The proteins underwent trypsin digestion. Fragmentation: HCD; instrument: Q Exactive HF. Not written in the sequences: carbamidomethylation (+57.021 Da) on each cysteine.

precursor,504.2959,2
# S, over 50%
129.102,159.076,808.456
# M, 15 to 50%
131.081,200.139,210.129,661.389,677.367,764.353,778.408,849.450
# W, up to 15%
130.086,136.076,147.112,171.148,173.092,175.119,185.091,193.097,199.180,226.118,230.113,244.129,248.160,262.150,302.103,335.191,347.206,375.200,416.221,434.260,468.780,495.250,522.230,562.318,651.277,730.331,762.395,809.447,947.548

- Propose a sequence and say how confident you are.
  AKFVQVTSK - firm, 98%

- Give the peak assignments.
  129.102: y1-H2O, 808.456: y7, 200.139: b2, 661.389: y6, 147.112: y1, 562.318: y5, 335.191: y3, 347.206: b3, 468.780: y8²⁺, 434.260: y4, 130.086: y1-NH3, 375.200: internal FVQ

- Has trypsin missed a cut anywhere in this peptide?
  1: after K2.

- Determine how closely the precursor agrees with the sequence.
  The error is -3.9 ppm relative to the theoretical m/z of 504.2978.